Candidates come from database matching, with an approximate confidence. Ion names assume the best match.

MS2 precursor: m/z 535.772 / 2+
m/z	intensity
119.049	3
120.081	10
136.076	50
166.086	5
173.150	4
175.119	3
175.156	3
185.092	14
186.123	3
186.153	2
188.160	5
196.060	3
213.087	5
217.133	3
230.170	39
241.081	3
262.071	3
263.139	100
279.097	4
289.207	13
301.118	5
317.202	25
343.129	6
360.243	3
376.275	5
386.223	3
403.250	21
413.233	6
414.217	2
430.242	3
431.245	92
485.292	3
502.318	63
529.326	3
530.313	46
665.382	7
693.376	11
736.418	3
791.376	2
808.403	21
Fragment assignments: 166.09 y1, 263.14 y2, 317.20 b1, 431.25 b2, 530.31 b3, 693.38 b4, 808.40 b5, 413.23 b2-H2O, 414.22 b2-NH3, 791.38 b5-NH3, 289.21 a1, 403.25 a2, 502.32 a3, 665.38 a4, 185.09 int. DP-CO, 213.09 int. DP, 279.10 int. YD, 120.08 imm. F, 136.08 imm. Y, 230.17 intact tag
Candidates, best first: {"[TMT6plex]-SNVYDPF": 0.99}
Theoretical neutral mass: 1069.5283 Da
Protein's organism: Pisum sativum
Observed mass: 1069.529 Da

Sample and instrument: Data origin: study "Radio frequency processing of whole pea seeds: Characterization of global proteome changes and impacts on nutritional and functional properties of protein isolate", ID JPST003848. The biological material was derived from Lathyrus oleraceus subsp. oleraceus. Recorded for this sample: material: seed protein isolate. The proteins had been digested by trypsin. The measurements used Q Exactive as the mass spectrometer and HCD for fragmentation.